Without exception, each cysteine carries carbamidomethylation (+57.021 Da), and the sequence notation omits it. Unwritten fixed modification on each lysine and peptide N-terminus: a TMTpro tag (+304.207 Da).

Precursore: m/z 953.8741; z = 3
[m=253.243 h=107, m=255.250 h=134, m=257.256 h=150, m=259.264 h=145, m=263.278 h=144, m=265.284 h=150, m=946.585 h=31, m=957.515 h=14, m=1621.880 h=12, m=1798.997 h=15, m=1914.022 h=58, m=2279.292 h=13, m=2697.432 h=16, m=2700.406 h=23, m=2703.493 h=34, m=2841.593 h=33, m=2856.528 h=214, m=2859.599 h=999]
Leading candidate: EFPGFLENQKDPLAVDK, probability 60%
Measured neutral mass: 2858.600 Da
Fragment matches: 946.585 y6 | 2279.292 y15 | 1798.997 b10 | 1914.022 b11 | 957.515 b11²⁺ | 2859.599 prec

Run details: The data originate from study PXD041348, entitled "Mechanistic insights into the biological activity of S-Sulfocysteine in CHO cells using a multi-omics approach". Origin (species): Cricetulus griseus. Conditions of this sample: run type: fraction series; strain: CHO-K1 GS; material: cells; extract: tryptic peptides, high pH reversed-phase fraction; fraction: fraction 3. The proteins were cleaved with trypsin. The data come from timsTOF Pro.